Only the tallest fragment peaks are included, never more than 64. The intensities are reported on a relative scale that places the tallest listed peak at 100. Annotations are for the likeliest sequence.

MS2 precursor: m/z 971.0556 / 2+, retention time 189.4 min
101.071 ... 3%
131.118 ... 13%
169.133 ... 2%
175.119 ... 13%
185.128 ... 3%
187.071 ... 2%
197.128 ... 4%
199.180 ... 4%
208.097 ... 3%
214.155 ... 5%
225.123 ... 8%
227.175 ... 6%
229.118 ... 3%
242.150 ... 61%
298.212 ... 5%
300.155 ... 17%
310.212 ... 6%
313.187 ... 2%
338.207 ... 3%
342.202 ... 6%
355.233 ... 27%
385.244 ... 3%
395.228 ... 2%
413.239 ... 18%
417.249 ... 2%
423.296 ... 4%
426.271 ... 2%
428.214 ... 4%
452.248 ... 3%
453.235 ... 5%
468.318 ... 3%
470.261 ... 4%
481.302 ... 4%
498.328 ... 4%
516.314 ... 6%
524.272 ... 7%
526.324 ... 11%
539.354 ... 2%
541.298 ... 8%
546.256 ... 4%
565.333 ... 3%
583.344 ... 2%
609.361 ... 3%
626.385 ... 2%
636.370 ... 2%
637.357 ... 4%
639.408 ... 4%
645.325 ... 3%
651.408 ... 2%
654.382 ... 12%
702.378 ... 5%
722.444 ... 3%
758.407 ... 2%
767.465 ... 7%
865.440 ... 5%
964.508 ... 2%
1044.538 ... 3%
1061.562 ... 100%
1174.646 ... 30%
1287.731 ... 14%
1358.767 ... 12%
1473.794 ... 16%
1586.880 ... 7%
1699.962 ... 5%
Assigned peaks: 1061.562 is y9; 242.150 is b2; 1174.646 is y10; 355.233 is b3; 413.239 is LLDA internal; 300.155 is LDA internal; 1473.794 is y13; 1287.731 is y11; 175.119 is y1; 1358.767 is y12; 654.382 is b6; 225.123 is b2-NH3; 1586.880 is y14; 767.465 is b7; 342.202 is LLD internal; 516.314 is y4; 310.212 is LPV internal; 227.175 is LL internal; 702.378 is y6; 298.212 is ALL internal; 1699.962 is y15; 865.440 is y7; 214.155 is a2; 199.180 is LL-CO internal; 423.296 is LLPV internal; 637.357 is b6-NH3; 546.256 is PVYGE internal; 470.261 is QLLD internal; 197.128 is PV internal; 338.207 is b3-NH3; 468.318 is b4; 645.325 is PVYGEV internal; 185.128 is AL internal; 1044.538 is y9-NH3; 101.071 is imm(Q); 229.118 is LD internal; 565.333 is b5-H2O; 626.385 is a6; 169.133 is PV-CO internal; 636.370 is b6-H2O; 583.344 is b5; 417.249 is y3; 187.071 is DA internal; 964.508 is y8
Candidates, best first:
  LQLLDALLPVYGEVLER: very strong
PTMs: none | Molecular formula: C90H149N21O26 | Calculated monoisotopic mass: 1940.0983 Da | Precursor mass error: -0.8 ppm | From protein: 5-methyltetrahydropteroyltriglutamate--homocysteine methyltransferase (metE, Q7WKM7) | Residues: 186-202 | Residues the ladder does not order: L1-Q2, G12-E13, L15-E16

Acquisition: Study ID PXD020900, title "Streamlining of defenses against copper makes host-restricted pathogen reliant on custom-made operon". Species: Bordetella bronchiseptica. Experimental condition: material: cells; medium: Stainer-Scholte medium. Proteins were digested with trypsin. Which instrument? Q Exactive.